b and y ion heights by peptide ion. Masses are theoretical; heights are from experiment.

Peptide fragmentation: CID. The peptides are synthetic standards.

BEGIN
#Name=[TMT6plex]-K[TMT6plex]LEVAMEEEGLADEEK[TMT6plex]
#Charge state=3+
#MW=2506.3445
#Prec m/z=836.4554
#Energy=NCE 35
|Mass|Abundance [%]|Annotation|
|:---|:---|:---|
|350.760|2|b2²⁺|
|375.198|2|y4²⁺|
|376.276|50|y1|
|415.281|11|b3²⁺|
|464.815|7|b4²⁺|
|500.334|15|b5²⁺|
|505.318|13|y2|
|565.854|7|b6²⁺|
|587.428|4|b1|
|630.375|28|b7²⁺|
|634.361|20|y3|
|689.333|4|y10²⁺|
|694.897|39|b8²⁺|
|700.512|4|b2|
|749.388|35|y4|
|759.418|56|b9²⁺|
|787.929|100|b10²⁺|
|790.372|7|y12²⁺|
|820.425|41|y5|
|844.471|19|b11²⁺|
|879.989|35|b12²⁺|
|928.623|7|b4|
|933.509|9|y6|
|937.503|31|b13²⁺|
|990.531|22|y7|
|999.660|6|b5|
|1002.024|9|b14²⁺|
|1066.545|15|b15²⁺|
|1119.573|6|y8|
|1130.701|6|b6|
|1248.616|4|y9|
|1259.743|4|b7|
|1388.786|2|b8|
|1517.829|4|b9|
END

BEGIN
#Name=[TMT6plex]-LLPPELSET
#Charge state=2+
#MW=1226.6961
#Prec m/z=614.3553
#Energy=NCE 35
|Mass|Abundance [%]|Annotation|
|:---|:---|:---|
|249.108|7|y2|
|336.140|14|y3|
|343.254|7|b1|
|449.224|11|y4|
|456.338|100|b2|
|553.391|2|b3|
|578.267|2|y5|
|772.372|77|y7|
|779.486|50|b5|
|885.456|5|y8|
|892.570|75|b6|
|979.603|32|b7|
|1108.645|5|b8|
END

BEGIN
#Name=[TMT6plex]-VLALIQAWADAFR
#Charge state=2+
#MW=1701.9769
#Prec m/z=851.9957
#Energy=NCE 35
|Mass|Abundance [%]|Annotation|
|:---|:---|:---|
|322.187|2|y2|
|329.239|48|b1|
|383.188|4|y6²⁺|
|393.224|63|y3|
|442.323|49|b2|
|482.735|1|y8²⁺|
|508.251|15|y4|
|513.360|81|b3|
|539.277|6|y9²⁺|
|579.289|22|y5|
|595.819|4|y10²⁺|
|626.444|100|b4|
|631.338|2|y11²⁺|
|687.880|16|y12²⁺|
|739.528|70|b5|
|765.368|34|y6|
|836.405|44|y7|
|867.586|38|b6|
|938.624|53|b7|
|964.464|58|y8|
|1077.548|61|y9|
|1124.703|14|b8|
|1190.632|52|y10|
|1195.740|12|b9|
|1261.669|66|y11|
|1310.767|69|b10|
|1374.753|83|y12|
|1381.804|8|b11|
|1528.873|10|b12|
END

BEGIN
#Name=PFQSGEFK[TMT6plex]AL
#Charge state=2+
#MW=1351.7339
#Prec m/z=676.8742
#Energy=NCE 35
|Mass|Abundance [%]|Annotation|
|:---|:---|:---|
|245.128|5|b2|
|373.187|14|b3|
|447.268|2|y6²⁺|
|460.219|5|b4|
|490.784|6|y7²⁺|
|517.241|5|b5|
|554.814|32|y8²⁺|
|560.397|18|y3|
|575.808|33|b8²⁺|
|611.327|100|b9²⁺|
|628.348|8|y9²⁺|
|646.283|12|b6|
|707.465|20|y4|
|793.352|5|b7|
|836.508|8|y5|
|893.529|17|y6|
|980.561|30|y7|
|1108.620|11|y8|
|1255.688|1|y9|
END

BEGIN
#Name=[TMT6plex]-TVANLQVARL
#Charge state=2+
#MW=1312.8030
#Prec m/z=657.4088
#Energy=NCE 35
|Mass|Abundance [%]|Annotation|
|:---|:---|:---|
|288.203|6|y2|
|331.218|50|b1|
|359.240|11|y3|
|430.286|50|b2|
|458.309|11|y4|
|501.323|39|b3|
|586.367|22|y5|
|591.861|72|b9²⁺|
|615.366|100|b4|
|699.451|17|y6|
|728.450|44|b5|
|813.494|39|y7|
|856.509|94|b6|
|884.531|72|y8|
|955.577|44|b7|
|983.600|72|y9|
|1026.615|28|b8|
END

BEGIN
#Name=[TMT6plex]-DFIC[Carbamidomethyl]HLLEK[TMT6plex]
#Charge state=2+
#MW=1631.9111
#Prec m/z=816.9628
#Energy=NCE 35
|Mass|Abundance [%]|Annotation|
|:---|:---|:---|
|345.197|44|b1|
|376.276|91|y1|
|434.776|3|y5²⁺|
|451.723|7|b5²⁺|
|492.266|62|b2|
|505.318|54|y2|
|508.265|8|b6²⁺|
|514.792|6|y6²⁺|
|564.807|4|b7²⁺|
|571.334|11|y7²⁺|
|605.350|60|b3|
|618.402|99|y3|
|629.329|15|b8²⁺|
|644.868|20|y8²⁺|
|731.486|88|y4|
|765.380|54|b4|
|868.545|69|y5|
|902.439|70|b5|
|1015.523|69|b6|
|1028.576|100|y6|
|1128.607|45|b7|
|1141.660|33|y7|
|1257.650|53|b8|
|1288.729|38|y8|
END

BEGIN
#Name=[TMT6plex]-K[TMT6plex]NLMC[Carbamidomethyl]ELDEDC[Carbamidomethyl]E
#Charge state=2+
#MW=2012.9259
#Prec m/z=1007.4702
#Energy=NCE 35
|Mass|Abundance [%]|Annotation|
|:---|:---|:---|
|587.428|6|b1|
|617.838|21|b6²⁺|
|674.380|14|b7²⁺|
|701.471|5|b2|
|731.894|100|b8²⁺|
|780.272|2|y6|
|796.415|24|b9²⁺|
|814.555|6|b3|
|853.928|64|b10²⁺|
|909.314|1|y7|
|933.944|22|b11²⁺|
|945.596|13|b4|
|1069.345|2|y8|
|1105.626|2|b5|
|1200.385|1|y9|
|1234.669|7|b6|
|1313.469|2|y10|
|1347.753|6|b7|
|1462.780|4|b8|
|1591.822|2|b9|
|1706.849|3|b10|
END

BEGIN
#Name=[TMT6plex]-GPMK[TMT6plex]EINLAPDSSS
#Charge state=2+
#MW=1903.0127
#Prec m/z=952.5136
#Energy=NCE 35
|Mass|Abundance [%]|Annotation|
|:---|:---|:---|
|492.194|12|y5|
|563.231|4|y6|
|614.860|31|b7²⁺|
|671.402|39|b8²⁺|
|706.920|100|b9²⁺|
|755.447|2|b10²⁺|
|812.960|59|b11²⁺|
|856.476|9|b12²⁺|
|872.543|3|b4|
|899.992|10|b13²⁺|
|1001.585|6|b5|
|1114.669|8|b6|
|1228.712|7|b7|
|1341.797|13|b8|
|1412.834|34|b9|
END

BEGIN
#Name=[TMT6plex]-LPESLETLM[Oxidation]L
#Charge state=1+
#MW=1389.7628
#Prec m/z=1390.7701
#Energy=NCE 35
|Mass|Abundance [%]|Annotation|
|:---|:---|:---|
|569.350|11|b3|
|656.382|8|b4|
|769.466|17|b5|
|898.508|45|b6|
|999.556|43|b7|
|1048.523|40|y9|
|1112.640|100|b8|
|1259.675|50|b9|
END

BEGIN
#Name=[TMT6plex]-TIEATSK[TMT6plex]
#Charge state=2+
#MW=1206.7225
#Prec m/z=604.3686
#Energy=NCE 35
|Mass|Abundance [%]|Annotation|
|:---|:---|:---|
|331.218|21|b1|
|376.276|26|y1|
|439.263|2|y6²⁺|
|444.302|14|b2|
|463.308|24|y2|
|564.355|55|y3|
|573.345|100|b3|
|635.393|46|y4|
|644.382|14|b4|
|745.429|11|b5|
|764.435|37|y5|
|832.461|9|b6|
|877.519|26|y6|
END